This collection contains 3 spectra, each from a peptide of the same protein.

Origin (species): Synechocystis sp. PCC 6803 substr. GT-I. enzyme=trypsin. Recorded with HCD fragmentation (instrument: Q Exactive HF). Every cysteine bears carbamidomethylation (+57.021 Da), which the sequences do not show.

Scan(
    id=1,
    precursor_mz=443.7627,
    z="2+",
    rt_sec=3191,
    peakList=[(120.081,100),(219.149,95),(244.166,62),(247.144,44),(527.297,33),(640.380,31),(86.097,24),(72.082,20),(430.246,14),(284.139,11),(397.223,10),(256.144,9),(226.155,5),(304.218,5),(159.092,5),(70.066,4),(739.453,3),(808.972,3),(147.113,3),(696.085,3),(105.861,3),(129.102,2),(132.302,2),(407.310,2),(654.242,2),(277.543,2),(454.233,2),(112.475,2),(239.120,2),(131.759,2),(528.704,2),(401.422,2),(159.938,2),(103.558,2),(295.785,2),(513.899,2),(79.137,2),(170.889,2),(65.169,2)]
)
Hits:
1) FVLPWPK, firm, 99%
Marked peaks: 70.066 -> Imm-P; 72.082 -> Imm-V; 86.097 -> Imm-L/I; 120.081 -> Imm-F; 129.102 -> y(1)-H2O; 147.113 -> y(1); 159.092 -> Imm-W; 219.149 -> a(2); 226.155 -> y(2)-H2O; 244.166 -> y(2); 247.144 -> b(2); 256.144 -> internal-PW-CO; 284.139 -> internal-PW; 397.223 -> internal-LPW; 430.246 -> y(3); 527.297 -> y(4); 640.380 -> y(5); 739.453 -> y(6)

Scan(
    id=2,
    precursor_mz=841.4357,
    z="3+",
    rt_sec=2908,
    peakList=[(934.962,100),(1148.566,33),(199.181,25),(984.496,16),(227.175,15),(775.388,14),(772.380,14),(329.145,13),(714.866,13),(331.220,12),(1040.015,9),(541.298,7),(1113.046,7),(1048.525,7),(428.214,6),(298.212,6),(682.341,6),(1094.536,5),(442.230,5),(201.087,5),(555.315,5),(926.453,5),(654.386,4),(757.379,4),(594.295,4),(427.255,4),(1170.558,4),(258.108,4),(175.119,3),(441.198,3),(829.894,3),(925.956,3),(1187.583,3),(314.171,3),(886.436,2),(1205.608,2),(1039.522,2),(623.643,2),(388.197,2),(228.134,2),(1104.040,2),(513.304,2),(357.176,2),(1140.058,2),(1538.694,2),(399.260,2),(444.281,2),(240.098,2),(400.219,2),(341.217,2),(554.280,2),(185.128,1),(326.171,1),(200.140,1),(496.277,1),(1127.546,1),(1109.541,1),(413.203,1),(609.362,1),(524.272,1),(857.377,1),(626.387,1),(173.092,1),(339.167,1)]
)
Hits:
1) IIAEQVPIDDLQPTVDMPTDRR, firm, 99%
Marked peaks: 173.092 -> internal-AE-CO; 175.119 -> y(1); 185.128 -> internal-IA; 199.181 -> a(2); 200.140 -> internal-QV-CO; 201.087 -> internal-AE; 227.175 -> b(2); 228.134 -> internal-QV; 240.098 -> internal-EQ-H2O; 258.108 -> internal-EQ; 298.212 -> b(3); 314.171 -> internal-IAE; 326.171 -> internal-PID; 329.145 -> internal-AEQ; 331.220 -> y(2); 339.167 -> internal-EQV-H2O; 357.176 -> internal-EQV; 388.197 -> y(6)++; 399.260 -> a(4); 413.203 -> internal-PTVD; 427.255 -> b(4); 428.214 -> internal-AEQV; 441.198 -> internal-PIDD; 442.230 -> internal-IAEQ; 554.280 -> internal-PIDDL; 555.315 -> b(5); 594.295 -> y(10)++; 626.387 -> a(6); 654.386 -> b(6); 682.341 -> internal-PIDDLQ; 714.866 -> y(12)++; 757.379 -> y(6)-H2O; 772.380 -> y(13)++; 775.388 -> y(6); 829.894 -> y(14)++; 886.436 -> y(15)++; 925.956 -> y(16)-H2O++; 926.453 -> y(16)-NH3++; 934.962 -> y(16)++; 984.496 -> y(17)++; 1039.522 -> y(18)-H2O++; 1040.015 -> y(18)-NH3++; 1048.525 -> y(18)++; 1104.040 -> y(19)-H2O++; 1113.046 -> y(19)++; 1140.058 -> y(20)-NH3++; 1148.566 -> y(20)++; 1170.558 -> y(10)-NH3; 1187.583 -> y(10)

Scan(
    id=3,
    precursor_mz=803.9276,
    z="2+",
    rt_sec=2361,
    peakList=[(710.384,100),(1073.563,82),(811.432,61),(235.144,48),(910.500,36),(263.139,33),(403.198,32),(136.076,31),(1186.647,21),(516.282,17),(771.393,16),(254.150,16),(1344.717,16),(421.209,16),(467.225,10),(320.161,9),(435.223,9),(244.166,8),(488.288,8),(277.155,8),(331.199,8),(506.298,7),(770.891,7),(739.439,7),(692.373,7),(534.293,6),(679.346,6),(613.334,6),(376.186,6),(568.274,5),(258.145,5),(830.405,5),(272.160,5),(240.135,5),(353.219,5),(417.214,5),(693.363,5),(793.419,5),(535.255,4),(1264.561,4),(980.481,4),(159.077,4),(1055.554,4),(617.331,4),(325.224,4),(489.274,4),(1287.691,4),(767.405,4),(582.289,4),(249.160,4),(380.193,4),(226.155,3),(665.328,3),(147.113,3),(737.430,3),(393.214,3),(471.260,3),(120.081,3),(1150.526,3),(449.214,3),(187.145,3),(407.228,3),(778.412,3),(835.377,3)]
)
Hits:
1) YVGTIYVTPPNASPK, firm, 99%
Marked peaks: 136.076 -> Imm-Y; 147.113 -> y(1); 159.077 -> internal-GT; 226.155 -> y(2)-H2O; 235.144 -> a(2); 240.135 -> internal-VGT-H2O; 244.166 -> y(2); 249.160 -> internal-IY-CO; 254.150 -> internal-GTI-H2O; 258.145 -> internal-VGT; 263.139 -> b(2); 272.160 -> internal-GTI; 277.155 -> internal-IY; 320.161 -> b(3); 331.199 -> y(3); 380.193 -> internal-PPNA; 393.214 -> a(4); 403.198 -> b(4)-H2O; 421.209 -> b(4); 435.223 -> internal-GTIY; 467.225 -> internal-PPNAS; 506.298 -> a(5); 516.282 -> y(5); 534.293 -> b(5); 613.334 -> y(6); 679.346 -> b(6)-H2O; 692.373 -> y(7)-H2O; 693.363 -> y(7)-NH3; 710.384 -> y(7); 778.412 -> b(7)-H2O; 793.419 -> y(8)-H2O; 811.432 -> y(8); 910.500 -> y(9); 1055.554 -> y(10)-H2O; 1073.563 -> y(10); 1186.647 -> y(11); 1287.691 -> y(12); 1344.717 -> y(13)
Likely also present: DTQNSDLNWCEVK, charge 2, m/z 804.85; its peaks: 535.255 -> y(4); 835.377 -> y(6); 1150.526 -> y(9); 1264.561 -> y(10)

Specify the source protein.
Slr1668 protein (slr1668, P74673).

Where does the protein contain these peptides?
IIAEQVPIDDLQPTVDMPTDRR (145-166), YVGTIYVTPPNASPK (176-190), FVLPWPK (260-266).

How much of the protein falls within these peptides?
Covered residues: 44/280 (16%).